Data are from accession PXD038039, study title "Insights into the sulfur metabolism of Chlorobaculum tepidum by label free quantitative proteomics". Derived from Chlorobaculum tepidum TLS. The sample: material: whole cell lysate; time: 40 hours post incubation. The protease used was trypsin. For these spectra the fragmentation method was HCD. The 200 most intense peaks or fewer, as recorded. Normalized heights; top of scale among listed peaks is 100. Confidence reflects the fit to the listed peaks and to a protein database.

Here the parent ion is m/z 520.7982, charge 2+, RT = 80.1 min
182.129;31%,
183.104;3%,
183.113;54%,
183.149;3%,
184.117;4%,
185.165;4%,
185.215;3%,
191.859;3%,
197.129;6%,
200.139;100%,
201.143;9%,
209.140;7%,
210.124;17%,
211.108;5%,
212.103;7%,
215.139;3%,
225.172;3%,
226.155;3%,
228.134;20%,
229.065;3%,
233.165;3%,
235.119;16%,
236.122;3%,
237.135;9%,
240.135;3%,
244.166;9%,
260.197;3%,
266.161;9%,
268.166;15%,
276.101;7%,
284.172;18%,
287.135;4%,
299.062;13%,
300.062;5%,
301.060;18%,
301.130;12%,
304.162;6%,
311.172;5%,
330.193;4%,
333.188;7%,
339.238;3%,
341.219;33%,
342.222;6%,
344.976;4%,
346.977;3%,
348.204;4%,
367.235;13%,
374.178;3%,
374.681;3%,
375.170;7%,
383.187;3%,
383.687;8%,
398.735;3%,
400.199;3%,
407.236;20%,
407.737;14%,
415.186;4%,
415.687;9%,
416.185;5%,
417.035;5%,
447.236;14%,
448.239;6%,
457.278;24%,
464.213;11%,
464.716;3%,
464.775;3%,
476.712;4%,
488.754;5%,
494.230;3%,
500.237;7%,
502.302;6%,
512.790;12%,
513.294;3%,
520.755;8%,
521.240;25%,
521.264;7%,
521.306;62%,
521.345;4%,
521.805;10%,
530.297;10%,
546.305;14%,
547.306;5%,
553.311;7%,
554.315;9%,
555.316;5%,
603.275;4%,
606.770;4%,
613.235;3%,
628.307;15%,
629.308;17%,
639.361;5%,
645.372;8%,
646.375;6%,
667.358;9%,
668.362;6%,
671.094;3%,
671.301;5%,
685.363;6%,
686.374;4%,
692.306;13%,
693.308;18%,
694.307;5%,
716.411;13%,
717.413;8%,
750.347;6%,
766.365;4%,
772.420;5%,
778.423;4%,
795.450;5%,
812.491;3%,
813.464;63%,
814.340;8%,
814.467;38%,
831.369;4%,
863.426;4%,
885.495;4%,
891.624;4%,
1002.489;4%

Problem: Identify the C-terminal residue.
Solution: Lysine (K)

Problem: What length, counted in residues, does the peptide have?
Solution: 9 residues.

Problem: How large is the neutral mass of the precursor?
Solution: 1039.582 Da = 2 × (m/z − 1.00728).

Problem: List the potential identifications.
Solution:
1. QVPAVVYHK	very high

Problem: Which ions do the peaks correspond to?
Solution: 200.139 is a2 | 813.464 is y7 | 814.467 is y7 iso1 | 407.236 is y7^2+ | 228.134 is b2 | 284.172 is y2 | 210.124 is b2-H2O | 268.166 is internal VPA | 407.737 is y7^2+ iso1 | 546.305 is y4 | 447.236 is y3 | 367.235 is internal VPAV | 716.411 is y6 | 530.297 is internal PAVVY | 266.161 is y2-H2O | 201.143 is a2 iso1 | 667.358 is internal PAVVYH | 645.372 is y5 | 717.413 is y6 iso1 | 668.362 is internal PAVVYH iso1 | 448.239 is y3 iso1 | 646.375 is y5 iso1 | 547.306 is y4 iso1 | 211.108 is b2-NH3 | 400.199 is internal VYH

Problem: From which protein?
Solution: Large ribosomal subunit protein bL25 (rplY, Q8KCQ1), residues 26 to 34.

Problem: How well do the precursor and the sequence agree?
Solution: Using the theoretical m/z of 520.7980, one obtains an error of +0.4 ppm.